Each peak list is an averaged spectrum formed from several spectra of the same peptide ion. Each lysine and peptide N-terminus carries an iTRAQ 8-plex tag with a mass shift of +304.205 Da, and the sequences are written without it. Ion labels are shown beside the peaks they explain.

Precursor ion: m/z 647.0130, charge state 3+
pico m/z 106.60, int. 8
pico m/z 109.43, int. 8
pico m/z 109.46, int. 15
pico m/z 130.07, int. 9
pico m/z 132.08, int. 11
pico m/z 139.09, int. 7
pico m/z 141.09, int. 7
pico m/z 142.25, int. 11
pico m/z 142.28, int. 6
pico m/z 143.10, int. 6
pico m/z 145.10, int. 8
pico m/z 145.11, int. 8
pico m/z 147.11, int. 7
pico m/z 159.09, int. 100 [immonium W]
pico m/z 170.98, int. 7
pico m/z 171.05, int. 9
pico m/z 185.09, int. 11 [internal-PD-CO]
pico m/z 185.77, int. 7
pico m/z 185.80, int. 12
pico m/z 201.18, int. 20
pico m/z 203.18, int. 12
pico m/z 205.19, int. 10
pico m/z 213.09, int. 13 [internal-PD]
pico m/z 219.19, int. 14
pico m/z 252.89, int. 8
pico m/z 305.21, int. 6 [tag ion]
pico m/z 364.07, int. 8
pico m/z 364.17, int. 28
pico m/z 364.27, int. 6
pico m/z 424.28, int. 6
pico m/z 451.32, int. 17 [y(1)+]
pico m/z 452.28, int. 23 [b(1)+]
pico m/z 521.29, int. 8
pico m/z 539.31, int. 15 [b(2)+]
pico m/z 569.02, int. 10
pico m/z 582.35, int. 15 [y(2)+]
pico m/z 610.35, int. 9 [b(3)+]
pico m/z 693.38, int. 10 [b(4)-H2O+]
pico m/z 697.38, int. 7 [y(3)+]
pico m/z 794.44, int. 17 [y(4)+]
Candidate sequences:
1) FSATTFWPDMK, 99%
Mods: only the fixed ones
Intensity explained: 47%
Bond coverage: 7 of 10
Protein's organism: Arabidopsis thaliana
Order not shown by the fragments: T4-W7

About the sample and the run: Sample origin: Arabidopsis thaliana. Spectra were acquired by HCD fragmentation.